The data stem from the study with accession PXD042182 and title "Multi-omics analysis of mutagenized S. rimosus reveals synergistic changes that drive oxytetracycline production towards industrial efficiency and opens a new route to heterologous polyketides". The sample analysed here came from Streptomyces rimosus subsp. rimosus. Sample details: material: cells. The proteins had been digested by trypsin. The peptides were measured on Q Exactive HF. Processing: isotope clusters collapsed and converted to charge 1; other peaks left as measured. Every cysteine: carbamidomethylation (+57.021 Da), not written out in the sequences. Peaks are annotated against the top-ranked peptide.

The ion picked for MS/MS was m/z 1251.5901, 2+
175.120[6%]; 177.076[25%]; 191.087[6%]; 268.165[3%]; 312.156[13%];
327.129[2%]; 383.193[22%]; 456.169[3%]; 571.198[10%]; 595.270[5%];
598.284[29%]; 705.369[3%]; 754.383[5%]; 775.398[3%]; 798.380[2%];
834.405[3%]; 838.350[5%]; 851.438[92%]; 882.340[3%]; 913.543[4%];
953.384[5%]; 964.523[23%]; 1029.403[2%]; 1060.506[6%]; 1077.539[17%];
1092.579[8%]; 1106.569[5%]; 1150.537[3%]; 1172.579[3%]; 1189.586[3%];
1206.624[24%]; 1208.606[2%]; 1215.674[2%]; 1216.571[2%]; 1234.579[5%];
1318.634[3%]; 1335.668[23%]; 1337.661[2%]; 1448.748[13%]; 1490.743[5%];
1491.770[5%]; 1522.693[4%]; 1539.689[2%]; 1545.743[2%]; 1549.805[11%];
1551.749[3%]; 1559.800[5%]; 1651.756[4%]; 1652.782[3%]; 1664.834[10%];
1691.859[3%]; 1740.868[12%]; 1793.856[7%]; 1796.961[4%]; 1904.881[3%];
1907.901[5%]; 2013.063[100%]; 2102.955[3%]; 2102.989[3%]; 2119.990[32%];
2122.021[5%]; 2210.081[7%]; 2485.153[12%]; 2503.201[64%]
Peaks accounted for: {"y(5)": 598.284, "y(6) +R": 754.383, "y(7) +P": 851.438, "y(8) +L": 964.523, "y(9) +Q": 1092.579, "y(10) +N": 1206.624, "y(11) +E": 1335.668, "y(12) +L": 1448.748, "y(13) +T": 1549.805, "y(13)^2+": 775.398, "y(14) +D": 1664.834, "y(15) +E": 1793.856, "y(16) +N": 1907.901, "y(18) +PD": 2119.990, "y(18)^2+": 1060.506, "b(3) +APV": 268.165, "b(4) +D": 383.193, "b(6) +PD": 595.270, "b(8) +NE": 838.350, "b(9) +D": 953.384, "b(15)": 1651.756, "b(17) +PR": 1904.881, "y(7)-17": 834.405, "y(10)-17": 1189.586, "y(11)-17": 1318.634, "y(18)-17": 2102.955, "int. PVD": 312.156, "int. PDN": 327.129, "int. PDNE": 456.169, "int. PDNED": 571.198, "int. PRPPEQ": 705.369}
Ranked matches:
* APVDPDNEDTLENQLPRPPEQQ | confident
Modifications: none | Molecular formula: C105H164N30O41 | Theoretical neutral mass: 2501.1670 Da | Explained intensity: 54% | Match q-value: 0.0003 | Source protein: Cellulose-binding protein (SRIMR7_24525, A0ABY3Z595) | Taxon: Streptomyces rimosus | Precursor neutral mass: 2501.166 Da | Residues whose order the peaks leave open: A1-V3, P5-D6, P18-Q22